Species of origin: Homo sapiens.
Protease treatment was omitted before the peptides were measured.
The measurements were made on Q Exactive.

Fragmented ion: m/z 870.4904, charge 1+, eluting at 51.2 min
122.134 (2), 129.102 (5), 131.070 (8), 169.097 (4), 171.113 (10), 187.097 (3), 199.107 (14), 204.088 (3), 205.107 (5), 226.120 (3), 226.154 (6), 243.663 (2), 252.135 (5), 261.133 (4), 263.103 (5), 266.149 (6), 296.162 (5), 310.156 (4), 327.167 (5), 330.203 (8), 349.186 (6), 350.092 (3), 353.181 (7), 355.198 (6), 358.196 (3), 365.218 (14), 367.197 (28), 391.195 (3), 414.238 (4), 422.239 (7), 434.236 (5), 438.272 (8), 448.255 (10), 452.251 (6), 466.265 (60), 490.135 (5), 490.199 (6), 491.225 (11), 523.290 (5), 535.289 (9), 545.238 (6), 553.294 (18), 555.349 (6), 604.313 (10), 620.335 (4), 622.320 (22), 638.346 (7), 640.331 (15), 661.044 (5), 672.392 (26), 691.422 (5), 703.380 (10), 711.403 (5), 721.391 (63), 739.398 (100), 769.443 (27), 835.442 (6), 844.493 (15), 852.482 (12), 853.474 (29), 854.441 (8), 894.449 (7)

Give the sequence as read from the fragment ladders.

The precursor ion at m/z 870.4904 carries charge 1+, so its neutral mass is 869.483 Da.

The b series goes from the N-terminus, and its starting value is a proton (1.007):
b2 199.107: +198.100 = maybe P + T; order not shown
b3 296.162: +97.055 = P
b4 367.197: +71.035 = A
b5 466.265: +99.068 = V
b6 553.294: +87.029 = S
b7 640.331: +87.037 = S
b8 739.398: +99.067 = V
Final b -> MH+ less water: 113.08 = L/I

Result: [198.100 Da]PAVSSVL, incomplete where a mass is shown. Read L as L or I.

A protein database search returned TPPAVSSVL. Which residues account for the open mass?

TP weighs 198.100, for the gap of 198.100.
The peptide's calculated mass is 869.486 Da.

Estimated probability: 0.99
Identified fragments: 672.392 y7; 769.443 y8; 199.107 b2; 296.162 b3; 367.197 b4; 466.265 b5; 553.294 b6; 640.331 b7; 739.398 b8; 349.186 b4-18; 448.255 b5-18; 535.289 b6-18; 622.320 b7-18; 721.391 b8-18; 171.113 a2; 438.272 a5; 711.403 a8; 852.482 p-18; 853.474 p-17; 169.097 internal PA; 266.149 internal PPA; 355.198 internal PAVS; 365.218 internal PPAV; 452.251 internal PPAVS